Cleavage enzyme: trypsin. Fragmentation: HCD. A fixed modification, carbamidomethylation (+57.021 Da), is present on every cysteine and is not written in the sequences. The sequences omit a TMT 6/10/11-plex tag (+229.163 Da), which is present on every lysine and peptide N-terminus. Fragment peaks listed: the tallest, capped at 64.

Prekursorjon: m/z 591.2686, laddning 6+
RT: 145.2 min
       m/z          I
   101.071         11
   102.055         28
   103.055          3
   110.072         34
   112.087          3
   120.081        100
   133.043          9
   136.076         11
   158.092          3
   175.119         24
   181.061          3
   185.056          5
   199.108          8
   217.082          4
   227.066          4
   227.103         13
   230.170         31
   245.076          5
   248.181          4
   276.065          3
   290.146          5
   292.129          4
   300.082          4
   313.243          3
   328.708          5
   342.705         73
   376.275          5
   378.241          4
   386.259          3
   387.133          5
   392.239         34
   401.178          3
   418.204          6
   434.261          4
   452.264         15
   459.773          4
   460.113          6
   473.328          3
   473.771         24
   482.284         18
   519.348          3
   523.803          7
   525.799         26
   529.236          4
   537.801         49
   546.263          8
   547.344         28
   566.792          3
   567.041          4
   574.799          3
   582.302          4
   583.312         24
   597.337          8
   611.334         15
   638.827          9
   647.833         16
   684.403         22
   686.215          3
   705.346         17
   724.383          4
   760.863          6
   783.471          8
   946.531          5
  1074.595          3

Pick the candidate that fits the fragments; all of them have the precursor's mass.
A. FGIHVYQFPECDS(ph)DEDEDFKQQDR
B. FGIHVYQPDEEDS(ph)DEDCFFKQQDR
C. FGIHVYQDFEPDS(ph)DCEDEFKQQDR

A

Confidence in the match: high, 99%
What each peak is: 175.119 (y1), 290.146 (y2), 418.204 (y3), 546.263 (y4), 452.264 (y5²⁺), 525.799 (y6²⁺), 583.312 (y7²⁺), 647.833 (y8²⁺), 705.346 (y9²⁺), 434.261 (b2), 547.344 (b3), 684.403 (b4), 342.705 (b4²⁺), 783.471 (b5), 392.239 (b5²⁺), 946.531 (b6), 473.771 (b6²⁺), 1074.595 (b7), 537.801 (b7²⁺), 611.334 (b8²⁺), 724.383 (b10²⁺), 158.092 (y1-NH3), 401.178 (y3-NH3), 529.236 (y4-NH3), 574.799 (y7-NH3²⁺), 638.827 (y8-H2O²⁺), 760.863 (y10-H2O²⁺), 519.348 (a3), 199.108 (PE-CO internal), 217.082 (DE-CO internal), 227.066 (DE-H2O internal), 227.103 (PE internal), 245.076 (DE internal), 276.065 (CD internal), 292.129 (YQ internal), 387.133 (PEC internal), 101.071 (imm Q), 102.055 (imm E), 110.072 (imm H), 112.087 (imm R-NH3), 120.081 (imm F), 133.043 (imm C(cam)), 136.076 (imm Y), 230.170 (cleaved tag)